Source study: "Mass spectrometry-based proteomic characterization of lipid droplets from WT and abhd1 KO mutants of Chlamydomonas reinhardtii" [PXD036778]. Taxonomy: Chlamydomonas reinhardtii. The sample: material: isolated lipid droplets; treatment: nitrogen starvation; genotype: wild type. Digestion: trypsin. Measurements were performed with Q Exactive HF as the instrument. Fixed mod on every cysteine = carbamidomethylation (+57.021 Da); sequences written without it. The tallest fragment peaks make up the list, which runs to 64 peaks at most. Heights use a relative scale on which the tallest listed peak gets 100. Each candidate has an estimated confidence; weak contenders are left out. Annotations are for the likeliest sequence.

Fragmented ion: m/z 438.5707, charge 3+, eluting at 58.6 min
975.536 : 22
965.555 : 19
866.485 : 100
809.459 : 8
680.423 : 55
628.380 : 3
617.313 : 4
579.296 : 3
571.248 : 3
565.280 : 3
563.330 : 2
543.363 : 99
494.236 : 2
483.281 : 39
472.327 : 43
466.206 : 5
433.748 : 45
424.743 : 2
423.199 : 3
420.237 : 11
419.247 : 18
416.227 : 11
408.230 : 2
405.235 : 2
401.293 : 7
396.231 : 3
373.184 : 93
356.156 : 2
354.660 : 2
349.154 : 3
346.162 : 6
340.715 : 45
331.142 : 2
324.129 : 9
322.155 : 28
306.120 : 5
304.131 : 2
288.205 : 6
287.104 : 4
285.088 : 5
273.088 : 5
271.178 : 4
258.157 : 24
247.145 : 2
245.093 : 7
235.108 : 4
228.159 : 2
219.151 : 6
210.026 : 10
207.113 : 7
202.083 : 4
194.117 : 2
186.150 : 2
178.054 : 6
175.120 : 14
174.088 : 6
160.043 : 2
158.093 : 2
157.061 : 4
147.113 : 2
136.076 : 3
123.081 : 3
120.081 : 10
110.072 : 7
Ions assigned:
175.120	y1
288.205	y2
401.293	y3
472.327	y4
543.363	y5
680.423	y6
340.715	y6 2+
809.459	y7
405.235	y7 2+
866.485	y8
433.748	y8 2+
965.555	y9
483.281	y9 2+
202.083	b2
349.154	b3
158.093	y1-NH3
271.178	y2-NH3
396.231	y7-H2O 2+
424.743	y8-H2O 2+
331.142	b3-H2O
174.088	a2
207.113	internal SF-CO
219.151	internal FV-CO
235.108	internal SF
247.145	internal FV
306.120	internal GEH-H2O
324.129	internal GEH
423.199	internal VGEH
110.072	H immonium
120.081	F immonium
ID: NSFVGEHAAILR, secure, 99%
Theoretical neutral mass: 1312.6888 Da
Matched intensity: 65%
Bonds covered: 10 of 11
Precursor neutral mass: 1312.690 Da
Residues whose order the peaks leave open: N1-S2